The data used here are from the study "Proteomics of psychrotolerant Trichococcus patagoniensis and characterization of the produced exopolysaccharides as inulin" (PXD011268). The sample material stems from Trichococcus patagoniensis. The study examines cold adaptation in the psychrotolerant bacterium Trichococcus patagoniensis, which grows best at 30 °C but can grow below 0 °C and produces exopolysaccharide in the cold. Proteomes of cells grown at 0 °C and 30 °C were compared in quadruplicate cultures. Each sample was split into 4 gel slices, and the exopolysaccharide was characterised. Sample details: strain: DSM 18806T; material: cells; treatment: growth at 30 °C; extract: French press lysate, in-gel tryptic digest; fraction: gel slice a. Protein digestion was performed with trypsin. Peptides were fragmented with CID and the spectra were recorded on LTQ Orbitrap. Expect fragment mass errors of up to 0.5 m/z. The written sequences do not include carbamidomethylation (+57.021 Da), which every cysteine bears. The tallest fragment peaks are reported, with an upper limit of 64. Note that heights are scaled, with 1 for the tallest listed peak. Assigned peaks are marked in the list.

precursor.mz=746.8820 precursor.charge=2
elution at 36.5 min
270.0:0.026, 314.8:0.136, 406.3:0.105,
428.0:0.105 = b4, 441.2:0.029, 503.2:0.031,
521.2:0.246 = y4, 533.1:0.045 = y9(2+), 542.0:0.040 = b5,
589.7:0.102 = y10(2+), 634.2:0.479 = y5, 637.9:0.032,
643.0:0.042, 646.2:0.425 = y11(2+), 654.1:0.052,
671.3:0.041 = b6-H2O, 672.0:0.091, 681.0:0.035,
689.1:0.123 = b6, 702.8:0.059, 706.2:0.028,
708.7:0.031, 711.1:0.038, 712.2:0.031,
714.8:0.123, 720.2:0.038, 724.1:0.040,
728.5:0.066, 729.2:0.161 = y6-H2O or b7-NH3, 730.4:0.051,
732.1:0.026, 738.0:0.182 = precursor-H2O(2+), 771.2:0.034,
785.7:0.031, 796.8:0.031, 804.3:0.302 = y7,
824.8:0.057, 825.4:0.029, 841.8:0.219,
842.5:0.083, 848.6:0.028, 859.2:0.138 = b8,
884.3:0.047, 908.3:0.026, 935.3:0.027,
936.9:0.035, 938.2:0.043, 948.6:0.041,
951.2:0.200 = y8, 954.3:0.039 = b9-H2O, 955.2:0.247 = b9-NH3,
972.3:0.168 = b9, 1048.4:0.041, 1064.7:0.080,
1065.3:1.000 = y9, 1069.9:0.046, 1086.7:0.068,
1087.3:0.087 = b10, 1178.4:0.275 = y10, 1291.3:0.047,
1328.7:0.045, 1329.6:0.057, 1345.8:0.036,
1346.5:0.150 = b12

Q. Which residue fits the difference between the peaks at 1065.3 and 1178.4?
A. A gap of 113.1 fits leucine or isoleucine (L/I), residue mass 113.1.

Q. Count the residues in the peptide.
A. 13 amino acid residues.

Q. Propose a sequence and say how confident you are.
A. SNLLNM[Oxidation]GILDCVK
Confidence: confident, 99%